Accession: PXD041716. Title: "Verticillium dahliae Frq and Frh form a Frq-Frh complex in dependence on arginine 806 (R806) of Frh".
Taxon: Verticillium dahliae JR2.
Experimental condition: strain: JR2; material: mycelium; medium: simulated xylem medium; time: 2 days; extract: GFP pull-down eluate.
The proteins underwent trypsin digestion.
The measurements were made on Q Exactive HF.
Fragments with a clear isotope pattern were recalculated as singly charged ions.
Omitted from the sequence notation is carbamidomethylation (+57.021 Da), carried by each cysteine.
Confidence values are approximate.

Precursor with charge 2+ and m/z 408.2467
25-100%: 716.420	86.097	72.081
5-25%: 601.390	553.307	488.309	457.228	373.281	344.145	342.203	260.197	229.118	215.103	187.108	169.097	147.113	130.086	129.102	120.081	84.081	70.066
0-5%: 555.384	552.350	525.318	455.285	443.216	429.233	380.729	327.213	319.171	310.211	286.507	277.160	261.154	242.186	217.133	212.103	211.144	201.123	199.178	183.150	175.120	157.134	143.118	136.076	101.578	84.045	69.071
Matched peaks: imm V (72.081); imm L/I (86.097); y(6) (716.420); internal-DLD (344.145); a(2) (187.108); y(5) (601.390); y(2) (260.197); y(1) (147.113); internal-LDL (342.203); b(2) (215.103); internal-DLDL (457.228); y(3) (373.281); y(1)-H2O (129.102); internal-DL (229.118); imm K-NH3 (84.081); y(4) (488.309); y(1)-NH3 (130.086); internal-DL-CO (201.123); y(2)-H2O (242.186); b(4) (443.216); internal-LDLL (455.285)
Possible sequences:
- VDLDLLK, 99%
Elemental formula: C37H66N8O12; Calculated monoisotopic mass: 814.4800 Da; Mass error: -1.4 ppm; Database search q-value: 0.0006; Measured neutral mass: 814.479 Da; Residues the ladder does not order: none